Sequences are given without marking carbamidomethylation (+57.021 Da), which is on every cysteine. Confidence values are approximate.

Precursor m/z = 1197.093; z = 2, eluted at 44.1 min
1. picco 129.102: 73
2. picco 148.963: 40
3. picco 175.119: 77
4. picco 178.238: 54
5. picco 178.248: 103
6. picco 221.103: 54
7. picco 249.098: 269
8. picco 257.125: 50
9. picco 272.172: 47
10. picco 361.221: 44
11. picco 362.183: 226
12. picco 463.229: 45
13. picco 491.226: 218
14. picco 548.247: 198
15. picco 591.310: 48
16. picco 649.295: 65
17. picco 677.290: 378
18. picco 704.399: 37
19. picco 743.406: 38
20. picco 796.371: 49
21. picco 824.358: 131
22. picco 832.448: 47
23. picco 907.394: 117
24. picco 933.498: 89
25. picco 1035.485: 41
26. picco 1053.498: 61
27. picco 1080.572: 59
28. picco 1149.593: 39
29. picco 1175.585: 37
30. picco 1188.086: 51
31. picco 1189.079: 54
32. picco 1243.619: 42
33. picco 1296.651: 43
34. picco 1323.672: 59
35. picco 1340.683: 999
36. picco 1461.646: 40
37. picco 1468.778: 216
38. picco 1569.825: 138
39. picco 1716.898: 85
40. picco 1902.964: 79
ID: [Gln->pyro-Glu]-QHLEGEFTKPYFTQLTESVR - 99%
Modifications: cyclisation to pyroglutamate on the N-terminus; Elemental formula: C109H161N27O34; Theoretical neutral mass: 2392.1699 Da; Bonds covered: 15 of 19; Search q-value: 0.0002; Taxon: Prevotella intermedia; Observed mass: 2392.171 Da; Order not fixed by the main ion series: Q1-H2, P10-Y11, T16-E17, S18-V19
Assignments: y_1 (175.119); a_2 (221.103); b_2 (249.098); y_3 (361.221); b_3 (362.183); a_4 (463.229); b_4 (491.226); b_5 (548.247); y_5 (591.310); a_6 (649.295); b_6 (677.290); y_6 (704.399); b_7 (824.358); y_7 (832.448); b_8-H2O (907.394); y_8 (933.498); b_9-H2O (1035.485); b_9 (1053.498); y_9 (1080.572); p-H2O^2+ (1188.086); y_11-NH3 (1323.672); y_11 (1340.683); y_12 (1468.778); y_13 (1569.825); y_14 (1716.898); y_16 (1902.964)

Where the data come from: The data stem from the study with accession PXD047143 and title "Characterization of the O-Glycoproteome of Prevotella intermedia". The sample was obtained from Prevotella intermedia ATCC 25611 = DSM 20706. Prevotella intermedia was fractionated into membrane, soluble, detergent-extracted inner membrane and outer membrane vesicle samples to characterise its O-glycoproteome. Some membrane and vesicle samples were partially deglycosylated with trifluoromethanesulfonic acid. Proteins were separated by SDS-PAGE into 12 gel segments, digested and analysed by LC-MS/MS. The digestion used trypsin. Instrument: Orbitrap Fusion Lumos; fragmentation: HCD.